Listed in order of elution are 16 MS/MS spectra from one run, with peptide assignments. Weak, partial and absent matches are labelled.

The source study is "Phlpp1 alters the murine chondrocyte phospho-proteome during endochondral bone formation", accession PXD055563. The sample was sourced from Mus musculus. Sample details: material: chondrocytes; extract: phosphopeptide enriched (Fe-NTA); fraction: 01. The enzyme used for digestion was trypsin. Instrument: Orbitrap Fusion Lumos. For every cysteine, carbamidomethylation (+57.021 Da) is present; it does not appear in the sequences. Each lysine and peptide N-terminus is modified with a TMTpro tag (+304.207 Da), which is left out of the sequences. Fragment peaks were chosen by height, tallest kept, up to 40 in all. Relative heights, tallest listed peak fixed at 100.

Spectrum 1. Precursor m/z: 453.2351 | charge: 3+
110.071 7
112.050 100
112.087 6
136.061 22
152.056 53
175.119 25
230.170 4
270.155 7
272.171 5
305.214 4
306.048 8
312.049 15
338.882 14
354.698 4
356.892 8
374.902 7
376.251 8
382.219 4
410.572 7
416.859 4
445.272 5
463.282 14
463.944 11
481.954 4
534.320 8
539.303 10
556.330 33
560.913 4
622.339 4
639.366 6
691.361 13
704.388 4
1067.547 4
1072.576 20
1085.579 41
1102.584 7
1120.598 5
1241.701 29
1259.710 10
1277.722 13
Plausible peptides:
#1 ASAST[Phospho]PQRR (probable, 90%)
#2 ASAS[Phospho]TPQRR (unlikely, 10%)
Monoisotopic mass: 1356.6836 Da
Organism: Mus musculus
Assigned peaks (first sequence): {"imm R-NH3": 112.087, "y1": 175.119, "y4-NH3^2": 270.155, "intact tag": 305.214, "b1": 376.251, "internal PQR": 382.219, "b2-H2O": 445.272, "b2": 463.282, "b3": 534.320, "y4-NH3": 539.303, "y4": 556.330, "y5-H3PO4": 639.366, "b5-H3PO4": 704.388}

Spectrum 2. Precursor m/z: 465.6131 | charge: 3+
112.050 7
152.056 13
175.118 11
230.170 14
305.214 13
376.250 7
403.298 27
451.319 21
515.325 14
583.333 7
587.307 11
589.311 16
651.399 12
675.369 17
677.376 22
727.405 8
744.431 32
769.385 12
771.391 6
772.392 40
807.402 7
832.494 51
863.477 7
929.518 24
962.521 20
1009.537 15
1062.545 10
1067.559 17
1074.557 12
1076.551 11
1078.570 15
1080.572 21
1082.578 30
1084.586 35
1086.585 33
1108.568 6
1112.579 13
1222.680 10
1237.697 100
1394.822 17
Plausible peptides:
#1 ARPDAEK (probable, 90%)
Monoisotopic mass: 1393.8175 Da
Organism: Mus musculus
Assigned peaks: {"intact tag": 305.214, "b1": 376.250, "y1": 451.319, "b2-NH3": 515.325, "y3": 651.399, "b4-NH3": 727.405, "b4": 744.431, "y5": 863.477, "prec": 1394.822}

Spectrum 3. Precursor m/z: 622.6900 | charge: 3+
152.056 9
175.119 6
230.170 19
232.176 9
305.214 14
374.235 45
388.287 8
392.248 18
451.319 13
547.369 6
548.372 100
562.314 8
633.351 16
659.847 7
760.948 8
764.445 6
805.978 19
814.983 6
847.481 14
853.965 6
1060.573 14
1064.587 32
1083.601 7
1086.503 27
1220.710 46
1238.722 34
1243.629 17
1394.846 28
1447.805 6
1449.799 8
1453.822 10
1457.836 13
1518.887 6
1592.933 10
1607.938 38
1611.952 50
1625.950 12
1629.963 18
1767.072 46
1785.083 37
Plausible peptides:
#1 S[Phospho]PTKTDPK (probable, 85%)
#2 SPT[Phospho]KTDPK (unlikely, 15%)
Monoisotopic mass: 1865.0481 Da
Assigned peaks (first sequence): {"intact tag": 305.214, "y1": 451.319, "y2": 548.372, "b6^2": 659.847, "y4": 764.445, "internal PTKTD": 847.481, "b6-H3PO4": 1220.710, "y7": 1394.846}

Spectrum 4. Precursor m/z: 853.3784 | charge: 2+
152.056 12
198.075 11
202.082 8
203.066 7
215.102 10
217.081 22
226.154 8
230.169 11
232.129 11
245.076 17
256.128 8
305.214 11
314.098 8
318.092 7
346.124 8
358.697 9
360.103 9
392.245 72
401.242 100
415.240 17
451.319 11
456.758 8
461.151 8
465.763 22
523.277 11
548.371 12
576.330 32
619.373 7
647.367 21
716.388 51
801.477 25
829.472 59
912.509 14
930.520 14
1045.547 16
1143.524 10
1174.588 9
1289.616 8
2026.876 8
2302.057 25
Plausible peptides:
#1 SPSAS[Phospho]ITDEDSNV (confident, 99%)
Monoisotopic mass: 1704.7416 Da
Organism: Mus musculus
Assigned peaks: {"internal SN": 202.082, "internal DS": 203.066, "y2-NH3": 215.102, "internal TD": 217.081, "y2": 232.129, "internal DE": 245.076, "internal PSA": 256.128, "intact tag": 305.214, "internal TDE": 346.124, "internal DED": 360.103, "b1": 392.245, "internal TDED": 461.151, "b3": 576.330, "a4": 619.373, "b4": 647.367, "b5-H3PO4": 716.388, "b6-H3PO4": 829.472, "b7-H3PO4": 930.520, "b8-H3PO4": 1045.547, "b8": 1143.524, "b9-H3PO4": 1174.588, "b10-H3PO4": 1289.616}

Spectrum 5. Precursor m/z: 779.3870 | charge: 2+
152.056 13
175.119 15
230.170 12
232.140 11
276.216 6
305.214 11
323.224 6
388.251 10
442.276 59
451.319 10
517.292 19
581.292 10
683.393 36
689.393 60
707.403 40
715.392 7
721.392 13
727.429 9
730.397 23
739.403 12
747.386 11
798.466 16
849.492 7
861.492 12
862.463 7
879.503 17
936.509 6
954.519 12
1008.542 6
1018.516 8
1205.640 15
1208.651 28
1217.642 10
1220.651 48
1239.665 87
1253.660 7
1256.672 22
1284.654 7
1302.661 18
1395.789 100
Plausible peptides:
#1 M[Oxidation]EPLASS[Phospho]PLGR (probable, 90%)
#2 M[Oxidation]EPLAS[Phospho]SPLGR (unlikely, 10%)
Monoisotopic mass: 1556.7594 Da
Organism: Mus musculus
Assigned peaks (first sequence): {"y1": 175.119, "y2": 232.140, "intact tag": 305.214, "y4": 442.276, "b2-CH4SO": 517.292, "b2": 581.292, "b4-CH4SO": 727.429, "prec-H3PO4^2": 730.397, "prec-CH4SO^2": 747.386, "b5-CH4SO": 798.466, "b5": 862.463, "y9-H3PO4": 879.503, "y10-H3PO4": 1008.542, "b7-H3PO4": 1018.516}

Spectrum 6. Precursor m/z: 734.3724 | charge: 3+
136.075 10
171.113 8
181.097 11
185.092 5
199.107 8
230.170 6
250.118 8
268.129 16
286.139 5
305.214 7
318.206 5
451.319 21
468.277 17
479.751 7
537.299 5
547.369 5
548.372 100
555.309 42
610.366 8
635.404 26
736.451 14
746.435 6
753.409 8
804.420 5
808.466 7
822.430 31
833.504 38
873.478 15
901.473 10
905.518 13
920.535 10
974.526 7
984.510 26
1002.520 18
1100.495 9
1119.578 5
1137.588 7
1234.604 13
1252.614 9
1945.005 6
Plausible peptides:
#1 YSPTS[Phospho]PTYSPTSPK (confident, 98%)
Monoisotopic mass: 2200.0950 Da
Organism: Mus musculus
Assigned peaks: {"imm Y": 136.075, "internal PT-CO": 171.113, "internal PT-H2O": 181.097, "internal SP": 185.092, "internal PT": 199.107, "internal SPT-H2O": 268.129, "internal SPT": 286.139, "intact tag": 305.214, "y3^2": 318.206, "y1": 451.319, "b1": 468.277, "b2-H2O": 537.299, "y2": 548.372, "b2": 555.309, "y3": 635.404, "y4": 736.451, "b4": 753.409, "b5-H3PO4": 822.430, "y5": 833.504, "y6": 920.535, "b7-H2O": 1100.495}

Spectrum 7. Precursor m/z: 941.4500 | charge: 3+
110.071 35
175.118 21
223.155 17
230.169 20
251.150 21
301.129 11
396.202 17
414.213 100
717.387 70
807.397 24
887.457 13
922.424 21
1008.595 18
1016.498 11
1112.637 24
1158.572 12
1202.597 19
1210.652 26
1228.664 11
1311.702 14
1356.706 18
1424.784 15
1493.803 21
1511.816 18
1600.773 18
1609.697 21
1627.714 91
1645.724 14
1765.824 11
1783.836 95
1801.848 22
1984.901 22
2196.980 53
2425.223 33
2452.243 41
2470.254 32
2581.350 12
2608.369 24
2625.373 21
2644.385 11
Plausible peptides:
#1 SKSDSDT[Phospho]LSVETS[Phospho]PSSVATR (possible, 45%)
#2 SKS[Phospho]DSDTLSVETS[Phospho]PSSVATR (unlikely, 15%)
#3 S[Phospho]KSDSDTLSVETS[Phospho]PSSVATR (unlikely, 10%)
#4 SKSDS[Phospho]DTLSVETS[Phospho]PSSVATR (unlikely, 5%)
Assigned peaks (first sequence): {"y1": 175.118, "y7": 717.387, "y9-H3PO4": 887.457, "b4-H2O": 1008.595, "y10-H3PO4": 1016.498, "y12-H3PO4": 1202.597, "b6-H2O": 1210.652, "b6": 1228.664, "b7-H3PO4": 1311.702, "b8-H3PO4": 1424.784, "b9-H3PO4": 1511.816}

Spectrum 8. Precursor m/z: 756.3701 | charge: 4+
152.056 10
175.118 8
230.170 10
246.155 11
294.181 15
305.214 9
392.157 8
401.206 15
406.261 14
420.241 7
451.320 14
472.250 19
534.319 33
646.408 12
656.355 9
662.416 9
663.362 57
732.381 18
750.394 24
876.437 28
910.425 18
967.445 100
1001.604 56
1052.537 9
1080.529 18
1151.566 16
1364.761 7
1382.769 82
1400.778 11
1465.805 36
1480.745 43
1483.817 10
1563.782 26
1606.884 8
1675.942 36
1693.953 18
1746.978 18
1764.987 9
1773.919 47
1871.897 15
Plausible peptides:
#1 TQESCGIAPLT[Phospho]PSQS[Phospho]PKPEAR (likely, 75%)
#2 TQESCGIAPLT[Phospho]PS[Phospho]QSPKPEAR (unlikely, 20%)
Organism: Mus musculus
Assigned peaks (first sequence): {"y1": 175.118, "y2": 246.155, "intact tag": 305.214, "internal PLT[Phospho]": 392.157, "b1": 406.261, "y4": 472.250, "b2": 534.319, "b3": 663.362, "b4-H2O": 732.381, "b4": 750.394, "b5": 910.425, "b6": 967.445, "y6": 1001.604, "a7": 1052.537, "b7": 1080.529, "b8": 1151.566, "y10-H3PO4": 1382.769, "y10": 1480.745, "y11-H3PO4": 1563.782, "y13-H3PO4": 1773.919, "y13": 1871.897}

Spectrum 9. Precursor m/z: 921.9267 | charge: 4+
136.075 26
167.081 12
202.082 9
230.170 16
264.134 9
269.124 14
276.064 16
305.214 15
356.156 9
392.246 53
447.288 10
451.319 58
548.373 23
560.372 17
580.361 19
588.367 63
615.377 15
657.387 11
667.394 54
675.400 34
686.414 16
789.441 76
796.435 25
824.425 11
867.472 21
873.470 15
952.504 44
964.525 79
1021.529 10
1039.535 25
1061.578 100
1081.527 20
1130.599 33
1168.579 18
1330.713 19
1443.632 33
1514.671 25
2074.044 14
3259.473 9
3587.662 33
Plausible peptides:
#1 SPVSNYSECDAPGNSNSSVSIS[Phospho]PPAESEK (probable, 95%)
Monoisotopic mass: 3683.6795 Da
Organism: Mus musculus
Assigned peaks: {"imm Y": 136.075, "internal SN": 202.082, "internal PGN": 269.124, "internal CD": 276.064, "intact tag": 305.214, "internal PGNS": 356.156, "b1": 392.246, "y1": 451.319, "a3": 560.372, "y2": 580.361, "b3": 588.367, "b4-H2O": 657.387, "y3": 667.394, "b4": 675.400, "b5": 789.441, "y4": 796.435, "y5": 867.472, "b6": 952.504, "y6": 964.525, "b7-H2O": 1021.529, "b7": 1039.535, "y7": 1061.578, "y8-H3PO4": 1130.599, "b8": 1168.579, "y10-H3PO4": 1330.713, "b10": 1443.632, "b11": 1514.671}

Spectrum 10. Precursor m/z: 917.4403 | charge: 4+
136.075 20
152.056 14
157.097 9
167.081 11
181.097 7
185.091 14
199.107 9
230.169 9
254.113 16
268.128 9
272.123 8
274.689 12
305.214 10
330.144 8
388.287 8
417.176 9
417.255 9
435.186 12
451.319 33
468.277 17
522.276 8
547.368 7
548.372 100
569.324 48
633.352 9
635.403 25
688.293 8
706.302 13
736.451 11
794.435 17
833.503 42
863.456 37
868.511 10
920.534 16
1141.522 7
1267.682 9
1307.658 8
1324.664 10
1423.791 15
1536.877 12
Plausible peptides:
#1 YTPQS[Phospho]PTYTPSSPSYSPSSPSYSPTSPK (probable, 85%)
Monoisotopic mass: 3665.7312 Da
Organism: Mus musculus
Assigned peaks: {"imm Y": 136.075, "internal PS-CO": 157.097, "internal PS-H2O": 167.081, "internal TP-H2O": 181.097, "internal PS": 185.091, "internal TP": 199.107, "internal PSS-H2O": 254.113, "internal PSS": 272.123, "y2^2": 274.689, "intact tag": 305.214, "y5^2": 417.255, "internal SPSY": 435.186, "y1": 451.319, "b1": 468.277, "y2": 548.372, "b2": 569.324, "y3": 635.403, "y4": 736.451, "b4": 794.435, "y5": 833.503, "b5-H3PO4": 863.456, "y6": 920.534, "b7-H2O": 1141.522, "y9": 1267.682}

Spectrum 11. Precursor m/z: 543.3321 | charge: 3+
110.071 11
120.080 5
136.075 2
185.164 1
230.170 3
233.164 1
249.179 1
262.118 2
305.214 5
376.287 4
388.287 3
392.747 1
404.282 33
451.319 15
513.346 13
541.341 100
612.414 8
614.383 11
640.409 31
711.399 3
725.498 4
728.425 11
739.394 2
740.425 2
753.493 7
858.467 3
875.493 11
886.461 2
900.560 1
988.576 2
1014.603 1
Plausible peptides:
#1 VHVIFNYK (confident, 99%)
Monoisotopic mass: 1626.9743 Da
Organism: Mus musculus
Assigned peaks: {"imm H": 110.071, "imm F": 120.080, "imm Y": 136.075, "internal FN": 262.118, "intact tag": 305.214, "a1": 376.287, "b1": 404.282, "y1": 451.319, "a2": 513.346, "b2": 541.341, "a3": 612.414, "y2": 614.383, "b3": 640.409, "y3-NH3": 711.399, "a4": 725.498, "y3": 728.425, "b4": 753.493, "y4-NH3": 858.467, "y4": 875.493, "b5": 900.560, "y5": 988.576, "b6": 1014.603}

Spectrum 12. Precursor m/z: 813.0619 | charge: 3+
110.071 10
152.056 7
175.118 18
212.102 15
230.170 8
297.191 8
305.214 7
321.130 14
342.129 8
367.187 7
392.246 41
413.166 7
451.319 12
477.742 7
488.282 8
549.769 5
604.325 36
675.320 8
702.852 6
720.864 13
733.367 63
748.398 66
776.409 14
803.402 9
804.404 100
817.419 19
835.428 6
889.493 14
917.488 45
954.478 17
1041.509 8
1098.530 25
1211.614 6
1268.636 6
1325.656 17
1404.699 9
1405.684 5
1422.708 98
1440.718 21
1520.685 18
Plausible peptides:
#1 SPDEALPGGLGSHS[Phospho]PYALER (confident, 98%)
Monoisotopic mass: 2436.1647 Da
Organism: Mus musculus
Assigned peaks: {"imm H": 110.071, "y1": 175.118, "internal PGG": 212.102, "intact tag": 305.214, "internal PDE": 342.129, "b1": 392.246, "internal PDEA": 413.166, "y8-H3PO4^2": 477.742, "y4": 488.282, "y10-H3PO4^2": 549.769, "b3": 604.325, "b4": 733.367, "y6": 748.398, "a5": 776.409, "b5": 804.404, "y7-H3PO4": 817.419, "a6": 889.493, "b6": 917.488, "y8-H3PO4": 954.478, "y9-H3PO4": 1041.509, "y10-H3PO4": 1098.530, "y11-H3PO4": 1211.614, "y12-H3PO4": 1268.636, "y13-H3PO4": 1325.656, "y14-H3PO4": 1422.708, "y14": 1520.685}

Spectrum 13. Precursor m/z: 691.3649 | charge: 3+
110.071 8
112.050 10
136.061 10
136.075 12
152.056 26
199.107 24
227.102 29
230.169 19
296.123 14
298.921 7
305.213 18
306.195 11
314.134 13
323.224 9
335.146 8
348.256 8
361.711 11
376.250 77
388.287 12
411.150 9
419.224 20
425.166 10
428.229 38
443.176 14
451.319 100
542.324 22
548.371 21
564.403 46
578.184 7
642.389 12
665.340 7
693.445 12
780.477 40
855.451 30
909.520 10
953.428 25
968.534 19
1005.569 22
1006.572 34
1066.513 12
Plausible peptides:
#1 APS[Phospho]PTDLPESEIK (probable, 95%)
Monoisotopic mass: 2071.0735 Da
Assigned peaks: {"internal PT": 199.107, "internal PE": 227.102, "internal PTD-H2O": 296.123, "intact tag": 305.213, "internal PTD": 314.134, "a1": 348.256, "b1": 376.250, "internal PESE": 443.176, "y1": 451.319, "b3-H3PO4": 542.324, "y2": 564.403, "internal PS[Phospho]PTD": 578.184, "y3": 693.445, "y4": 780.477, "b6-H3PO4": 855.451, "y5": 909.520, "b6": 953.428, "b7-H3PO4": 968.534, "y6": 1006.572, "b7": 1066.513}

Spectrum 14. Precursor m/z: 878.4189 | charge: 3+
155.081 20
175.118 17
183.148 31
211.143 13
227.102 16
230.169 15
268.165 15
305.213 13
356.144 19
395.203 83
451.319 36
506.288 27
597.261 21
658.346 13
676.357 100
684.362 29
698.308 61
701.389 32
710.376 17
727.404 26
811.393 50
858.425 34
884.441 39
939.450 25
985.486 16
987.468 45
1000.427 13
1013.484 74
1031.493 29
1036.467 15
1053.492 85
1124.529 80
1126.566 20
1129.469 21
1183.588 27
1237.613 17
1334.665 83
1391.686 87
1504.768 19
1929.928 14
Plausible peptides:
#1 SNTS[Phospho]PEELGPLANQLTSDYGR (likely, 80%)
#2 SNT[Phospho]SPEELGPLANQLTSDYGR (unlikely, 20%)
Organism: Mus musculus
Assigned peaks (first sequence): {"internal GP": 155.081, "y1": 175.118, "internal PL-CO": 183.148, "internal PL": 211.143, "internal PE": 227.102, "internal LGP": 268.165, "intact tag": 305.213, "internal PEE": 356.144, "y3": 395.203, "b2": 506.288, "y5": 597.261, "b4-H3PO4": 676.357, "y6": 698.308, "y7": 811.393, "y8": 939.450, "b6": 1000.427, "b7-H3PO4": 1031.493, "y9-NH3": 1036.467, "y9": 1053.492, "y10": 1124.529, "b7": 1129.469, "y11": 1237.613, "y12": 1334.665, "y13": 1391.686, "y14": 1504.768}

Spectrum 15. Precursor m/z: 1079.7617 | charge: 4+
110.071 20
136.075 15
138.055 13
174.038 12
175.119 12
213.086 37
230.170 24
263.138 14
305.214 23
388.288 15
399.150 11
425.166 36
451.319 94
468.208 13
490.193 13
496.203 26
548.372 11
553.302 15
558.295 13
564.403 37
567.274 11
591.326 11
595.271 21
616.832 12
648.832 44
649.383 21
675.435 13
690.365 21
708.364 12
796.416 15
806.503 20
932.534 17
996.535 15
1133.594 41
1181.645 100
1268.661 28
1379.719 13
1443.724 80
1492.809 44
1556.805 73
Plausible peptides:
#1 GTSVM[Oxidation]VTHYFLPPDDAVQS[Phospho]DDDSGTVPDYNQLK (unlikely, 35%)
#2 GTSVM[Oxidation]VTHYFLPPDDAVQSDDDS[Phospho]GTVPDYNQLK (unlikely, 35%)
#3 GTSVM[Oxidation]VTHYFLPPDDAVQSDDDSGT[Phospho]VPDYNQLK (unlikely, 15%)
Organism: Mus musculus
Assigned peaks (first sequence): {"imm H": 110.071, "imm Y": 136.075, "internal PD": 213.086, "intact tag": 305.214, "internal PDDA": 399.150, "internal PPDD": 425.166, "y1": 451.319, "internal PDYN": 490.193, "internal PPDDA": 496.203, "b8-H2O^2": 558.295, "y2": 564.403, "y7^2": 591.326, "internal PPDDAV": 595.271, "b9^2": 648.832, "b4": 649.383, "y3-NH3": 675.435, "b5": 796.416, "y4": 806.503, "b7-CH4SO": 932.534, "b7": 996.535, "b8": 1133.594, "y7": 1181.645, "b10-CH4SO": 1379.719, "b10": 1443.724, "b11-CH4SO": 1492.809, "b11": 1556.805}

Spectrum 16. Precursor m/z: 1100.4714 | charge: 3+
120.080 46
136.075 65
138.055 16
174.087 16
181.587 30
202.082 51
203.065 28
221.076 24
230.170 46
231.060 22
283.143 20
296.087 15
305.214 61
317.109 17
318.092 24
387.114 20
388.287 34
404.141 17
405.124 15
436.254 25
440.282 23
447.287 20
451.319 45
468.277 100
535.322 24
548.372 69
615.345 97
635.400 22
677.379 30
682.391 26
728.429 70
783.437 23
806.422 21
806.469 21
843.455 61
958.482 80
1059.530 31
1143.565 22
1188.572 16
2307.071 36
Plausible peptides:
#1 YFIDDTES[Phospho]DEEEKDYYFSNSD (likely, 80%)
#2 YFIDDTESDEEEKDYY[Phospho]FSNSD (unlikely, 5%)
Organism: Mus musculus
Assigned peaks (first sequence): {"imm F": 120.080, "imm Y": 136.075, "internal SN-CO": 174.087, "internal SN": 202.082, "y2-H2O": 203.065, "y2": 221.076, "internal DD": 231.060, "intact tag": 305.214, "y3-H2O": 317.109, "y3-NH3": 318.092, "y4-H2O": 404.141, "y4-NH3": 405.124, "a1": 440.282, "b1": 468.277, "b2": 615.345, "internal EKD": 677.379, "b3": 728.429, "internal EEKD": 806.422, "b4": 843.455, "b5": 958.482, "b6": 1059.530, "b7": 1188.572, "b14-H3PO4": 2307.071}